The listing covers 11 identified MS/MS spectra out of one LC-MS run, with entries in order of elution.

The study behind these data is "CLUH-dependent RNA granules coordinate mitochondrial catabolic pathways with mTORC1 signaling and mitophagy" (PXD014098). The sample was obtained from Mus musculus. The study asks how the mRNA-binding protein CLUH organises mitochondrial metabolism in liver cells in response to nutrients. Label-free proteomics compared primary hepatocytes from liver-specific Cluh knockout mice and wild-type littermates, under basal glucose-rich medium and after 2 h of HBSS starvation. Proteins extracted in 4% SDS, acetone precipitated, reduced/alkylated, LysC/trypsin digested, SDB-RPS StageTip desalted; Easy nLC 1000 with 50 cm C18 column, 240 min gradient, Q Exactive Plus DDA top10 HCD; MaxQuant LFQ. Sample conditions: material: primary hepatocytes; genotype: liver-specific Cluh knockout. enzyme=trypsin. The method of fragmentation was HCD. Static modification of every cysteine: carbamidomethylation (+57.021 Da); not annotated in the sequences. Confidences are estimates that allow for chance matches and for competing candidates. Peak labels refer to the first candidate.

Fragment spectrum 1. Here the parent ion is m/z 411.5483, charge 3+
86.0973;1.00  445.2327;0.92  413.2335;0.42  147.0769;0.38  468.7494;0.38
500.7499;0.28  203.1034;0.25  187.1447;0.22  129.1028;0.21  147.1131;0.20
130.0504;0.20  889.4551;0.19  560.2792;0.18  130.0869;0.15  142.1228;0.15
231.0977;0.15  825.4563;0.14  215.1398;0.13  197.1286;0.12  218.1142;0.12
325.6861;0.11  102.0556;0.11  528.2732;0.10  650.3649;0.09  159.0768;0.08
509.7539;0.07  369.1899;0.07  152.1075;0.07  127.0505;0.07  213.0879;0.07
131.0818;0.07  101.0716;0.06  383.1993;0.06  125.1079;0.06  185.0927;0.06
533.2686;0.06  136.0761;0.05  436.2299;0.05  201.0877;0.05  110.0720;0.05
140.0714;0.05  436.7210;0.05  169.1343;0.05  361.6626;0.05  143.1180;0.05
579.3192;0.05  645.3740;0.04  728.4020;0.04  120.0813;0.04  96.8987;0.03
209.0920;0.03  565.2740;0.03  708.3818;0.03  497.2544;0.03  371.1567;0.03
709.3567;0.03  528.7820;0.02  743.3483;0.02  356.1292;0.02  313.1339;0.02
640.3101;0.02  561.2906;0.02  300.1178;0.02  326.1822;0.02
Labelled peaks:
| m/z | ion |
|---|---|
| 147.1131 | y1 |
| 645.3740 | y5 |
| 889.4551 | y7 |
| 445.2327 | y7++ |
| 509.7539 | y8++ |
| 560.2792 | y9++ |
| 215.1398 | b2 |
| 129.1028 | y1-H2O |
| 130.0869 | y1-NH3 |
| 728.4020 | y6-CH4SO |
| 825.4563 | y7-CH4SO |
| 413.2335 | y7-CH4SO++ |
| 436.2299 | y7-H2O++ |
| 436.7210 | y7-NH3++ |
| 500.7499 | y8-H2O++ |
| 197.1286 | b2-H2O |
| 187.1447 | a2 |
| 203.1034 | TE-CO internal |
| 213.0879 | TE-H2O internal |
| 231.0977 | TE internal |
| 743.3483 | PM[Oxidation]VRNE internal |
| 86.0973 | Imm-L/I |
| 102.0556 | Imm-E |
Top hit: LTEPM[Oxidation]VRNEK, probability 99%
Matched intensity: 63%
Bond coverage: 5 of 9
Neutral mass: 1231.623 Da

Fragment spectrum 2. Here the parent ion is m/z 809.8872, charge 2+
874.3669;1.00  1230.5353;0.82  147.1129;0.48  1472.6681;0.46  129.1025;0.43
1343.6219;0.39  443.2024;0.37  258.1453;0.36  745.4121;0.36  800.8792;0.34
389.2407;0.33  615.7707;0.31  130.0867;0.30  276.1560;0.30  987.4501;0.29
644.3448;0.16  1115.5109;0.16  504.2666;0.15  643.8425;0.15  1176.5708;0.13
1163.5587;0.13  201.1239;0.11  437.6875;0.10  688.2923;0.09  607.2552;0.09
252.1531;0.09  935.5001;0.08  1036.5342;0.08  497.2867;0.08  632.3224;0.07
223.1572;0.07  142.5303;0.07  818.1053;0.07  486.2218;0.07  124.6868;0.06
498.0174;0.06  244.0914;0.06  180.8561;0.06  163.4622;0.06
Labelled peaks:
| m/z | ion |
|---|---|
| 147.1129 | y1 |
| 276.1560 | y2 |
| 389.2407 | y3 |
| 504.2666 | y4 |
| 632.3224 | y5 |
| 745.4121 | y6 |
| 1176.5708 | y11 |
| 443.2024 | b5 |
| 874.3669 | b10 |
| 437.6875 | b10++ |
| 987.4501 | b11 |
| 1115.5109 | b12 |
| 1230.5353 | b13 |
| 615.7707 | b13++ |
| 1343.6219 | b14 |
| 1472.6681 | b15 |
| 129.1025 | y1-H2O |
| 130.0867 | y1-NH3 |
| 258.1453 | y2-H2O |
| 607.2552 | b13-NH3++ |
| 800.8792 | parent-H2O++ |
| 244.0914 | QD internal |
| 486.2218 | QDLE internal |
Top hit: GGRGDTGSADIQDLEK, probability 99%
Matched intensity: 84%
Bond coverage: 7 of 15
Neutral mass: 1617.760 Da

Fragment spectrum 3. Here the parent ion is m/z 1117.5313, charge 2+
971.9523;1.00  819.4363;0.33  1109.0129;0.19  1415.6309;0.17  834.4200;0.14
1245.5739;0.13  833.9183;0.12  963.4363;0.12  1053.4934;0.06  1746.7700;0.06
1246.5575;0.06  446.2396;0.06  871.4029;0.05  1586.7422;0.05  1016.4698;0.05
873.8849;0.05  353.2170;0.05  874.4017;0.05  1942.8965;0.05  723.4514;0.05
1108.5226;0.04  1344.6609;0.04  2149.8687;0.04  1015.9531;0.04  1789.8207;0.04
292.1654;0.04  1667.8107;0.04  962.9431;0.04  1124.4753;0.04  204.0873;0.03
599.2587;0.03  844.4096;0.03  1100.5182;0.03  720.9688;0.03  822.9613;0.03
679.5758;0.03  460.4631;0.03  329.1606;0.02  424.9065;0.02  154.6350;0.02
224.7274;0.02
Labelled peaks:
| m/z | ion |
|---|---|
| 446.2396 | y4 |
| 819.4363 | y7 |
| 1245.5739 | y10 |
| 1344.6609 | y11 |
| 1586.7422 | y13 |
| 1746.7700 | y14 |
| 873.8849 | y14++ |
| 1942.8965 | y16 |
| 971.9523 | y16++ |
| 292.1654 | b2 |
| 1415.6309 | b11 |
| 1015.9531 | b16++ |
| 962.9431 | y16-H2O++ |
| 963.4363 | y16-NH3++ |
| 1100.5182 | b9-H2O |
| 1108.5226 | parent-H2O++ |
| 1109.0129 | parent-NH3++ |
| 599.2587 | PVCNQ internal |
Top hit: YKPVCNQVECHPYLNQGK, probability 90%
Matched intensity: 70%
Bond coverage: 8 of 17
Neutral mass: 2233.048 Da

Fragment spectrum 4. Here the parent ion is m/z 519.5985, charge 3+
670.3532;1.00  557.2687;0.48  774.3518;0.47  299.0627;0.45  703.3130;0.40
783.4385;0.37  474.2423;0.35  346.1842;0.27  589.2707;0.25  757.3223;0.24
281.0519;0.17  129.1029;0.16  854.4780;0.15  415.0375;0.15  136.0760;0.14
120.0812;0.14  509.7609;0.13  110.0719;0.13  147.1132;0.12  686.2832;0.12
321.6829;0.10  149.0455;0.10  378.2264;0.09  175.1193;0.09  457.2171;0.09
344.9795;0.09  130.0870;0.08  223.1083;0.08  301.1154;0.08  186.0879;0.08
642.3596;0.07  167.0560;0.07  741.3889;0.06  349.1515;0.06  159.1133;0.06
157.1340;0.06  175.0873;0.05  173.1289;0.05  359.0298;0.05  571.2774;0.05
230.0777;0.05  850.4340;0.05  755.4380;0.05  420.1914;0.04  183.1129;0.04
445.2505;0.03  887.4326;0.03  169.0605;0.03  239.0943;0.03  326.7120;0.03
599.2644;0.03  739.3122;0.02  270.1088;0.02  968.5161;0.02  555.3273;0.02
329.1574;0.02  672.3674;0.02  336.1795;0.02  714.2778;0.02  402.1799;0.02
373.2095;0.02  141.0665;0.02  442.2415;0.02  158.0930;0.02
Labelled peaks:
| m/z | ion |
|---|---|
| 147.1132 | y1 |
| 670.3532 | y5 |
| 741.3889 | y6 |
| 854.4780 | y7 |
| 703.3130 | b6 |
| 887.4326 | b8 |
| 129.1029 | y1-H2O |
| 130.0870 | y1-NH3 |
| 686.2832 | b6-NH3 |
| 120.0812 | Imm-F |
Top hit: QM[Oxidation]VEAQLATFM[Oxidation]KK, probability 90%
Matched intensity: 29%
Bond coverage: 4 of 12
Neutral mass: 1555.774 Da

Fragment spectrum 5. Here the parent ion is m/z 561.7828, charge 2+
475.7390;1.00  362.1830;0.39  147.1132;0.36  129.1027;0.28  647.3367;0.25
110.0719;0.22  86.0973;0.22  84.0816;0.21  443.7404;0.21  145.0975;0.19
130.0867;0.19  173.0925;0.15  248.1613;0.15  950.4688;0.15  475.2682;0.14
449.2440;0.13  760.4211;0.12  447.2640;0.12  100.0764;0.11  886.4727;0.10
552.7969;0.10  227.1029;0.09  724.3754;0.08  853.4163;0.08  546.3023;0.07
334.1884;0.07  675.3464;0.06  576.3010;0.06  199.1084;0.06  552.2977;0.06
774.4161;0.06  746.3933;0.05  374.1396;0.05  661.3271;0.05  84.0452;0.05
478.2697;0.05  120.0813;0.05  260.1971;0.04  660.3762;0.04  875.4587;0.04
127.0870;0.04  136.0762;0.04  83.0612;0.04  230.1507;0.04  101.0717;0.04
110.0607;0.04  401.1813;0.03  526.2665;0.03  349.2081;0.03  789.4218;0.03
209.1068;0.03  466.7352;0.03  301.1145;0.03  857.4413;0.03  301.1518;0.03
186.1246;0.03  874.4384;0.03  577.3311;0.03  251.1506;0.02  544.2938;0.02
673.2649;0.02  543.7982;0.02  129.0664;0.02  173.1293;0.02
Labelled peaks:
| m/z | ion |
|---|---|
| 147.1132 | y1 |
| 260.1971 | y2 |
| 478.2697 | y4 |
| 724.3754 | y6 |
| 853.4163 | y7 |
| 950.4688 | y8 |
| 475.7390 | y8++ |
| 526.2665 | y9++ |
| 173.0925 | b2 |
| 129.1027 | y1-H2O |
| 130.0867 | y1-NH3 |
| 660.3762 | y6-CH4SO |
| 789.4218 | y7-CH4SO |
| 886.4727 | y8-CH4SO |
| 443.7404 | y8-CH4SO++ |
| 466.7352 | y8-H2O++ |
| 145.0975 | a2 |
| 374.1396 | PEM[Oxidation] internal |
| 84.0452 | Imm-E-H2O |
| 84.0816 | Imm-K-NH3 |
| 86.0973 | Imm-L/I |
Top hit: ATPEM[Oxidation]VSMLK, probability 99%
Matched intensity: 54%
Bond coverage: 7 of 9
Neutral mass: 1121.551 Da
Probable second peptide in the scan: REDLFITTK, 2+, precursor 561.81. Ions: y2 248.1613, y3 349.2081, b3 401.1813, b5 661.3271, b6 774.4161, b7 875.4587

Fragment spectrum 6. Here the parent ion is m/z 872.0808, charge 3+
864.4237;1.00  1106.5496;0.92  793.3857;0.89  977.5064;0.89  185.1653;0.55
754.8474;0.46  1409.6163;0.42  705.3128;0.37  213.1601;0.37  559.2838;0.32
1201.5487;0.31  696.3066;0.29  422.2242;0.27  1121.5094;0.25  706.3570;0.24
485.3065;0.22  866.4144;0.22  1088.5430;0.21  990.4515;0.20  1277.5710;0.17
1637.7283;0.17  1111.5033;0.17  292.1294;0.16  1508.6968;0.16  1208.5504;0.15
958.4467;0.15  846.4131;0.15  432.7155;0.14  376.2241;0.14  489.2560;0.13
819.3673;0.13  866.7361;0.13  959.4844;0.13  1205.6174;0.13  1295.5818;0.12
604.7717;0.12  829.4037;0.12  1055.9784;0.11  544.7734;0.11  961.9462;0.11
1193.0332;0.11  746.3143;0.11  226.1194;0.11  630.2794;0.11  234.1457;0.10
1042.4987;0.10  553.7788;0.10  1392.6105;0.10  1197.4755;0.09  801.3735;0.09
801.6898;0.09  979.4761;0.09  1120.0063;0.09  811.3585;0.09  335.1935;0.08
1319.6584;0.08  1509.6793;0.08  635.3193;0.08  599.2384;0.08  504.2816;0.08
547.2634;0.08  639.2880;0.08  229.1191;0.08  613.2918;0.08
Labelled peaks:
| m/z | ion |
|---|---|
| 234.1457 | y2 |
| 335.1935 | y3 |
| 422.2242 | y4 |
| 559.2838 | y5 |
| 706.3570 | y6 |
| 793.3857 | y7 |
| 864.4237 | y8 |
| 432.7155 | y8++ |
| 977.5064 | y9 |
| 489.2560 | y9++ |
| 1106.5496 | y10 |
| 553.7788 | y10++ |
| 1205.6174 | y11 |
| 1319.6584 | y12 |
| 961.9462 | y17++ |
| 990.4515 | y18++ |
| 1055.9784 | y19++ |
| 1120.0063 | y20++ |
| 1201.5487 | y21++ |
| 213.1601 | b2 |
| 376.2241 | b3 |
| 504.2816 | b4 |
| 635.3193 | b5 |
| 829.4037 | b7 |
| 958.4467 | b8 |
| 1121.5094 | b9 |
| 1208.5504 | b10 |
| 604.7717 | b10++ |
| 1295.5818 | b11 |
| 1409.6163 | b12 |
| 705.3128 | b12++ |
| 1508.6968 | b13 |
| 754.8474 | b13++ |
| 1637.7283 | b14 |
| 819.3673 | b14++ |
| 846.4131 | y8-H2O |
| 1088.5430 | y10-H2O |
| 544.7734 | y10-H2O++ |
| 1111.5033 | y20-NH3++ |
| 1193.0332 | y21-NH3++ |
| 1277.5710 | b11-H2O |
| 639.2880 | b11-H2O++ |
| 696.3066 | b12-H2O++ |
| 185.1653 | a2 |
| 866.4144 | parent-NH3+++ |
| 229.1191 | VE internal |
| 292.1294 | YQ internal |
Top hit: VLYQMGHEYSSNVELASFHSTSK, probability 99%
Matched intensity: 87%
Bond coverage: 20 of 22
Neutral mass: 2613.221 Da

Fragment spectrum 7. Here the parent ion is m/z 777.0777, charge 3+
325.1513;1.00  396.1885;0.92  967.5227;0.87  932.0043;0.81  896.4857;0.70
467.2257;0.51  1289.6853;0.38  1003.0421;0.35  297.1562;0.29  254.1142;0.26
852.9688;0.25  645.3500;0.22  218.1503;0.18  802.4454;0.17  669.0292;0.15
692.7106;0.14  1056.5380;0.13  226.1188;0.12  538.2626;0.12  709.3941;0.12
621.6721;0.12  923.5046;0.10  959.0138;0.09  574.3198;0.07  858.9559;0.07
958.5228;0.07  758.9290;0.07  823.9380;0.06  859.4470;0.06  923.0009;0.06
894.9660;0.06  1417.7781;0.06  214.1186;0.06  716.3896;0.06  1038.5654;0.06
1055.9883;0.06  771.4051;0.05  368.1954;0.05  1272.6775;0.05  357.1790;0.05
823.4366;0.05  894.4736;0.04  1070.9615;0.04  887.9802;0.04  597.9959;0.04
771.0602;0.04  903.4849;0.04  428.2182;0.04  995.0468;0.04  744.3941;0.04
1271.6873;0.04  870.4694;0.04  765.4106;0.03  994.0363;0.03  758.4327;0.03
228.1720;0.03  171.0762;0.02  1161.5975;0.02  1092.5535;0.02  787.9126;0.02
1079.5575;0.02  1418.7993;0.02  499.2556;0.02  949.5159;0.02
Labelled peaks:
| m/z | ion |
|---|---|
| 218.1503 | y2 |
| 574.3198 | y5 |
| 1079.5575 | y9 |
| 1289.6853 | y11 |
| 645.3500 | y11++ |
| 1417.7781 | y12 |
| 709.3941 | y12++ |
| 758.9290 | y13++ |
| 802.4454 | y14++ |
| 852.9688 | y15++ |
| 896.4857 | y16++ |
| 932.0043 | y17++ |
| 967.5227 | y18++ |
| 1003.0421 | y19++ |
| 1038.5654 | y20++ |
| 692.7106 | y20+++ |
| 716.3896 | y21+++ |
| 254.1142 | b3 |
| 325.1513 | b4 |
| 396.1885 | b5 |
| 467.2257 | b6 |
| 538.2626 | b7 |
| 1056.5380 | b21++ |
| 1271.6873 | y11-H2O |
| 887.9802 | y16-NH3++ |
| 923.0009 | y17-H2O++ |
| 958.5228 | y18-H2O++ |
| 959.0138 | y18-NH3++ |
| 994.0363 | y19-H2O++ |
| 226.1188 | a3 |
| 297.1562 | a4 |
| 368.1954 | a5 |
| 771.4051 | parent-NH3+++ |
| 214.1186 | AAA internal |
| 228.1720 | VK internal |
| 357.1790 | LNE internal |
| 428.2182 | LNEA internal |
| 923.5046 | y17-H2O++ M+1 |
Top hit: [Gln->pyro-Glu]-QAAAAAASTSVKPIFSRDLNEAK, probability 99%
Matched intensity: 88%
Bond coverage: 14 of 22
Neutral mass: 2328.211 Da

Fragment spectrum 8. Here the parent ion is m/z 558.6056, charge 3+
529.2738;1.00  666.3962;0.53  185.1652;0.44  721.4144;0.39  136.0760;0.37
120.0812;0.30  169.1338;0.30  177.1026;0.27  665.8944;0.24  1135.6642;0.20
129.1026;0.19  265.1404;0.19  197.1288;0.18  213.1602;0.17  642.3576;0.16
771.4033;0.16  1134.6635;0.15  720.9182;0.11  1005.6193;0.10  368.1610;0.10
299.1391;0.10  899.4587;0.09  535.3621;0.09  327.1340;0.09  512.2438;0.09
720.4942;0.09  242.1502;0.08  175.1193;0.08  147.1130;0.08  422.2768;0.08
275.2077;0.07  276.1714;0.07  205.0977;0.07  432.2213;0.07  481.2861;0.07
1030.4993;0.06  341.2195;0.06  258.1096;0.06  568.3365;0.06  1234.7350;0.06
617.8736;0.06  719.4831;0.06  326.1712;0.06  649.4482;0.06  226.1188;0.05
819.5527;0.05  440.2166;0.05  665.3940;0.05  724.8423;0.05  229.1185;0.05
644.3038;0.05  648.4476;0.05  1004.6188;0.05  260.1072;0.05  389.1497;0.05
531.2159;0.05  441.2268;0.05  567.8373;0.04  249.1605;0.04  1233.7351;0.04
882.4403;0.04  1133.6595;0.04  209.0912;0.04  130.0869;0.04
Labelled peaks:
| m/z | ion |
|---|---|
| 175.1193 | y1 |
| 432.2213 | y3 |
| 529.2738 | y4 |
| 265.1404 | y4++ |
| 642.3576 | y5 |
| 771.4033 | y6 |
| 899.4587 | y7 |
| 1030.4993 | y8 |
| 205.0977 | b2 |
| 368.1610 | b3 |
| 644.3038 | b5 |
| 512.2438 | y4-NH3 |
| 882.4403 | y7-NH3 |
| 441.2268 | y7-H2O++ |
| 177.1026 | a2 |
| 389.1497 | MQE internal |
| 440.2166 | YYL internal |
| 120.0812 | Imm-F |
| 136.0760 | Imm-Y |
Top hit: GFYYLMQELPQER, probability 99%
Matched intensity: 39%
Bond coverage: 9 of 12
Neutral mass: 1672.795 Da
Probable second peptide in the scan: VLQPVEGEVAILFKK, 3+, precursor 557.33. Ions: y1 147.1130, b2 213.1602, y2 275.2077, b3 341.2195, y3 422.2768, y4 535.3621, y5 648.4476, y6 719.4831, y9 1004.6188, y10 1133.6595

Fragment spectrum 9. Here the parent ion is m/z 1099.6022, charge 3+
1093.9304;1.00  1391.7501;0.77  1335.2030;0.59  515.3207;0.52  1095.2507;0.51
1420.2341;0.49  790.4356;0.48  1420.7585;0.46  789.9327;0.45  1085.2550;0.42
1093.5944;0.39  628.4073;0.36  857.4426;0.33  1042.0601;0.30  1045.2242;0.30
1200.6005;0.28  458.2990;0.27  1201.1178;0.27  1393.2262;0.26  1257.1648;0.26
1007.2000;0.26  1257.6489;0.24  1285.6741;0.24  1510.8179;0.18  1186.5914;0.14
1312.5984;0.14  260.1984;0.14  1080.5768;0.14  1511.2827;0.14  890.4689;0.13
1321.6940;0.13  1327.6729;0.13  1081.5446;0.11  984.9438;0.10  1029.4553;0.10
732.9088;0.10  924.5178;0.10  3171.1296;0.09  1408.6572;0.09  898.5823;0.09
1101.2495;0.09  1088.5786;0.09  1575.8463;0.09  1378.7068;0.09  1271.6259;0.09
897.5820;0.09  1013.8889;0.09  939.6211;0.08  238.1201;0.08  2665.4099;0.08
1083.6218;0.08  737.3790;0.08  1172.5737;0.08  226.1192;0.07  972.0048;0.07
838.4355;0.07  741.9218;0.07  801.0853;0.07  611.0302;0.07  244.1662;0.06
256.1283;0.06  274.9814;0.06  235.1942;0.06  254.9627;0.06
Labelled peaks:
| m/z | ion |
|---|---|
| 260.1984 | y2 |
| 458.2990 | y4 |
| 515.3207 | y5 |
| 628.4073 | y6 |
| 897.5820 | y9 |
| 924.5178 | b8 |
| 789.9327 | b13++ |
| 1042.0601 | b17++ |
| 1200.6005 | b20++ |
| 1257.1648 | b21++ |
| 1285.6741 | b22++ |
| 1335.2030 | b23++ |
| 1391.7501 | b24++ |
| 1420.2341 | b25++ |
| 1575.8463 | b28++ |
| 1093.5944 | parent-H2O+++ |
| 1093.9304 | parent-NH3+++ |
| 238.1201 | GPT-H2O internal |
| 256.1283 | GPT internal |
| 790.4356 | b13++ M+1 |
| 898.5823 | y9 M+1 |
Top hit: ILLANRNEVFHRDIVYEMGELGVLGPTIK, probability 90%
Matched intensity: 53%
Bond coverage: 11 of 28
Neutral mass: 3295.785 Da

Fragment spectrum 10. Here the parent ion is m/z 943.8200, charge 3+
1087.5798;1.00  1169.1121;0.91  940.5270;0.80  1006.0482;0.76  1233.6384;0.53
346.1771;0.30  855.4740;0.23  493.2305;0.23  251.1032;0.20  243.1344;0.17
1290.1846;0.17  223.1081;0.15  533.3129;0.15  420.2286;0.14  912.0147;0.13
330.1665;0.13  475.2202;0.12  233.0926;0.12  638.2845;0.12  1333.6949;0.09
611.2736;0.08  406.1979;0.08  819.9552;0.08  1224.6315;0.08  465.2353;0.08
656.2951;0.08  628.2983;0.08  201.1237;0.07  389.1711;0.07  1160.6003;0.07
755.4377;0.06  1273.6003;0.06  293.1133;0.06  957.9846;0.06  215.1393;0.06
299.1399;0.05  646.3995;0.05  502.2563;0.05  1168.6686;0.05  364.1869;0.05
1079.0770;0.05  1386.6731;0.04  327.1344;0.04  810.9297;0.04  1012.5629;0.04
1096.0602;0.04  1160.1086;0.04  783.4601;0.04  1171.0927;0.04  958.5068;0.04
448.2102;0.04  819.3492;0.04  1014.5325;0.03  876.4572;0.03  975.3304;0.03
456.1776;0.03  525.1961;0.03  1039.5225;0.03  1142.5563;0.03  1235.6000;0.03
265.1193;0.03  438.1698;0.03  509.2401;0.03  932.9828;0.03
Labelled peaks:
| m/z | ion |
|---|---|
| 420.2286 | y3 |
| 533.3129 | y4 |
| 646.3995 | y5 |
| 783.4601 | y6 |
| 1012.5629 | y9 |
| 1168.6686 | y10 |
| 755.4377 | y13++ |
| 819.9552 | y14++ |
| 855.4740 | y15++ |
| 912.0147 | y16++ |
| 940.5270 | y17++ |
| 1006.0482 | y18++ |
| 1087.5798 | y19++ |
| 1169.1121 | y20++ |
| 1233.6384 | y21++ |
| 1290.1846 | y22++ |
| 1333.6949 | y23++ |
| 251.1032 | b2 |
| 364.1869 | b3 |
| 493.2305 | b4 |
| 656.2951 | b5 |
| 1160.1086 | y20-H2O++ |
| 1160.6003 | y20-NH3++ |
| 1224.6315 | y21-H2O++ |
| 233.0926 | b2-H2O |
| 346.1771 | b3-H2O |
| 475.2202 | b4-H2O |
| 638.2845 | b5-H2O |
| 223.1081 | a2 |
| 465.2353 | a4 |
| 628.2983 | a5 |
| 201.1237 | SL internal |
| 215.1393 | LE-CO internal |
| 243.1344 | LE internal |
| 265.1193 | EY-CO internal |
| 293.1133 | EY internal |
| 299.1399 | YY-CO internal |
| 327.1344 | YY internal |
| 330.1665 | SLE internal |
| 406.1979 | LEY internal |
| 438.1698 | EYY-H2O internal |
| 456.1776 | EYY internal |
Top hit: YSLEYYMGLAEELVRAGTHILCIK, probability 99%
Matched intensity: 89%
Bond coverage: 17 of 23
Neutral mass: 2828.438 Da

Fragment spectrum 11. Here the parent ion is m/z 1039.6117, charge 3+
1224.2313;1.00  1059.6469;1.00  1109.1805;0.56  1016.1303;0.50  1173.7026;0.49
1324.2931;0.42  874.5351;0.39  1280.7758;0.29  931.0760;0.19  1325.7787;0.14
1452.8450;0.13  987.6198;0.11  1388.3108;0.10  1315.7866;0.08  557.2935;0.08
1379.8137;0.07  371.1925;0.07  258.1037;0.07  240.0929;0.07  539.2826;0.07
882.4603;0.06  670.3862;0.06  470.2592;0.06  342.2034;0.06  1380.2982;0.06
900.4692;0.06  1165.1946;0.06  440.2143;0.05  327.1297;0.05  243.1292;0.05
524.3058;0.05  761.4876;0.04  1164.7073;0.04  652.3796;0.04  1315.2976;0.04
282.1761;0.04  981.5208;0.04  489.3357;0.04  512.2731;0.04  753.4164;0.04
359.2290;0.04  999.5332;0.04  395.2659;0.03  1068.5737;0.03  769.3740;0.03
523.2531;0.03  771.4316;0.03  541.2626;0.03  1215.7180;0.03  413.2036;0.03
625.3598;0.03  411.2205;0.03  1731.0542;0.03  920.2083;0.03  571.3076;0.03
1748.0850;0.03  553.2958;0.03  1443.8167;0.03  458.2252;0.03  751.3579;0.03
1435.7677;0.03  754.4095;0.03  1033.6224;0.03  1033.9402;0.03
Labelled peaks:
| m/z | ion |
|---|---|
| 489.3357 | y8++ |
| 761.4876 | y13++ |
| 874.5351 | y15++ |
| 931.0760 | y16++ |
| 987.6198 | y17++ |
| 1016.1303 | y18++ |
| 1059.6469 | y19++ |
| 1109.1805 | y20++ |
| 1173.7026 | y21++ |
| 1224.2313 | y22++ |
| 1280.7758 | y23++ |
| 1324.2931 | y24++ |
| 1388.3108 | y25++ |
| 1452.8450 | y26++ |
| 342.2034 | b3 |
| 470.2592 | b4 |
| 557.2935 | b5 |
| 670.3862 | b6 |
| 771.4316 | b7 |
| 900.4692 | b8 |
| 999.5332 | b9 |
| 1731.0542 | y15-NH3 |
| 1164.7073 | y21-H2O++ |
| 1165.1946 | y21-NH3++ |
| 1215.7180 | y22-NH3++ |
| 1315.7866 | y24-NH3++ |
| 1379.8137 | y25-NH3++ |
| 1443.8167 | y26-H2O++ |
| 539.2826 | b5-H2O |
| 753.4164 | b7-H2O |
| 754.4095 | b7-NH3 |
| 882.4603 | b8-H2O |
| 981.5208 | b9-H2O |
| 1068.5737 | b10-H2O |
| 1033.9402 | parent-NH3+++ |
| 371.1925 | LEQ internal |
| 458.2252 | LEQS internal |
| 553.2958 | PEVLN internal |
Top hit: VLEQSLTEVSGLIPEVLNAFPILLRIPR, probability 99%
Matched intensity: 85%
Bond coverage: 14 of 27
Neutral mass: 3115.813 Da